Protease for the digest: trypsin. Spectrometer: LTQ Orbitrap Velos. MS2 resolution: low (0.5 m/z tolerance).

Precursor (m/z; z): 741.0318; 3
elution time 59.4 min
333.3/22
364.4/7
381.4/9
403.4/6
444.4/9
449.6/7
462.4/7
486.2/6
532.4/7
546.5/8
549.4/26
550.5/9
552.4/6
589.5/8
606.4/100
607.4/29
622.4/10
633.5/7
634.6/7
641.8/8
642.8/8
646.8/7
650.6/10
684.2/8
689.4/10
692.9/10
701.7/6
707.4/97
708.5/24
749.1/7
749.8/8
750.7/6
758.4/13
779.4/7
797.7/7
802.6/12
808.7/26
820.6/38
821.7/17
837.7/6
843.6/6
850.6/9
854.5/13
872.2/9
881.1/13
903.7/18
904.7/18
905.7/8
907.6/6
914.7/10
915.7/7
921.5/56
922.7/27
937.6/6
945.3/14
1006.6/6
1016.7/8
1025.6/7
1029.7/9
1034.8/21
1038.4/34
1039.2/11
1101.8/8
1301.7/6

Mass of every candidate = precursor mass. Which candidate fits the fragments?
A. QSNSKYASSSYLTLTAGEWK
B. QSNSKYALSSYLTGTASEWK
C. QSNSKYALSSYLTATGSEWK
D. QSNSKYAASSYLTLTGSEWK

D = QSNSKYAASSYLTLTGSEWK. Matching the b and y ions to the spectrum gives 8 for A, 8 for B, 10 for C and 17 for D.

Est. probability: 99%
Matched peaks:
ion	m/z
y_2	333.3
y_3-H2O	444.4
y_3	462.4
y_4-NH3	532.4
y_4	549.4
y_4 13C	550.5
y_5	606.4
y_5 13C	607.4
y_6-H2O	689.4
b_13^2+	701.7
y_6	707.4
b_7	779.4
b_15^2+	808.7
y_7	820.6
y_7 13C	821.7
b_8	850.6
y_8	921.5
y_8 13C	922.7
b_9	937.6
b_18^2+	945.3
b_10-H2O	1006.6
y_9-H2O	1016.7
y_9	1034.8
b_19^2+	1038.4